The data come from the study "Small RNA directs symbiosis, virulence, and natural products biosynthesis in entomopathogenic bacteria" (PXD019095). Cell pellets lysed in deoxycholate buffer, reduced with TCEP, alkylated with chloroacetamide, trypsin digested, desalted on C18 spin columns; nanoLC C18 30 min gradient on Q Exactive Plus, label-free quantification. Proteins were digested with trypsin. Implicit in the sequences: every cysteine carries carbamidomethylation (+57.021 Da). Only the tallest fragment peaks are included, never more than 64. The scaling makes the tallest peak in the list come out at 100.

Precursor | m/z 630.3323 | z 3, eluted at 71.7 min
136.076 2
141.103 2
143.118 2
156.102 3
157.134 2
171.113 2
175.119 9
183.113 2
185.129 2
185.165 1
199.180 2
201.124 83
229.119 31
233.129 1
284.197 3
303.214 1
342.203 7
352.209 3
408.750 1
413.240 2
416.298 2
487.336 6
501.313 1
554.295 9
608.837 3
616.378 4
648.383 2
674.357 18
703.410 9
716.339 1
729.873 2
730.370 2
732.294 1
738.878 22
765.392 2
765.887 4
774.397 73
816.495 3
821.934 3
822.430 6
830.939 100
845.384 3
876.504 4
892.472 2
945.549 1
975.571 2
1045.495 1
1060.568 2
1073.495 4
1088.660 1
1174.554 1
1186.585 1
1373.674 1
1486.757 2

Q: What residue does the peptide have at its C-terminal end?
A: The residue is arginine (R).

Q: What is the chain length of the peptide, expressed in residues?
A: Residue count: 16.

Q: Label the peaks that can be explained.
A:
ion	m/z
y1 +R	175.119
y2 +K	303.214
y3 +L	416.298
y4 +A	487.336
y5 +E	616.378
y6 +S	703.410
y6++	352.209
y7 +L	816.495
y7++	408.750
y9 +DE	1060.568
y10++ +R	608.837
y11++ +M	674.357
y12++ +E	738.878
y13++ +A	774.397
y14++ +L	830.939
y14+++	554.295
b2 +DI	229.119
b3 +L	342.203
b4 +A	413.240
b9	1073.495
b10 +L	1186.585
y12-H2O++	729.873
y12-NH3++	730.370
y13-H2O++	765.392
y13-NH3++	765.887
y14-H2O++	821.934
y14-NH3++	822.430
a2	201.124
a9	1045.495
int. LA-CO	157.134
int. LA	185.129

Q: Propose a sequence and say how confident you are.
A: DILAEMRDELSEALKR (99%)